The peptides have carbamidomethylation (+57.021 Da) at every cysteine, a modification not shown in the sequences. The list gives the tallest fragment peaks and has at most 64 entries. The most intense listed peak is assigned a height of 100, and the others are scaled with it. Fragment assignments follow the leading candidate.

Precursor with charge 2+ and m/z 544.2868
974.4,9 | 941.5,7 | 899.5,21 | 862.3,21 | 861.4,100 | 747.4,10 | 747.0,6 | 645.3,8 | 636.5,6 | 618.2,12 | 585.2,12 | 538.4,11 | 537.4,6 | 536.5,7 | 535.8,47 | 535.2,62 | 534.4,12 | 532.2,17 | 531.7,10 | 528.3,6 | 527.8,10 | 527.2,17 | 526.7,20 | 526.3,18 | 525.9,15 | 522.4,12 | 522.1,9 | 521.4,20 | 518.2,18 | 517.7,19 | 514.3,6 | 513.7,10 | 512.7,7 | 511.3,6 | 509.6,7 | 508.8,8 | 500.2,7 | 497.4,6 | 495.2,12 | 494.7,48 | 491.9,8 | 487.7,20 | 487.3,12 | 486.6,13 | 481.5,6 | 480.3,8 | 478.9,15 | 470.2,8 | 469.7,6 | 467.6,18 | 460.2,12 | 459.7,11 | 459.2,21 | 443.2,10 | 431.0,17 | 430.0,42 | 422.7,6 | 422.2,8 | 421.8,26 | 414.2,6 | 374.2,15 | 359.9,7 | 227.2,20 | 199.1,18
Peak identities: 374.2 y4+ | 618.2 y6+ +DE | 747.4 y7+ +E | 861.4 y8+ +N | 974.4 y9+ +L | 487.7 y9++ | 227.2 b2+ +IL | 470.2 b4+ +NE | 585.2 b5+ +D | 899.5 b8+ +EGK | 199.1 a2+ | 478.9 b9++ or y9-H2O++ | 535.2 parent-H2O++ | 862.3 y8+ M+1
Peptide: ILNEDEGKGL
Estimated confidence: 99%
Chemical formula: C46H78N12O18
Share of listed intensity explained: 34%
Bond coverage: 7 of 9
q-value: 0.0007
Precursor neutral mass: 1086.559 Da
Order taken from the database: G7-K8, G9-L10

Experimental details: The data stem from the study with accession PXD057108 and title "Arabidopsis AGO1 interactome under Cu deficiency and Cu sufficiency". The analysed material came from Arabidopsis thaliana. Experimental condition: strain: Col-0; material: seedlings; time: 12 days growth; extract: Strep-Tactin affinity purification of TST-AGO1 complexes. Protein cleavage by trypsin. Spectra were acquired by CID fragmentation; the instrument was Orbitrap Fusion. Low-resolution MS/MS; allow 0.5 m/z on fragment masses.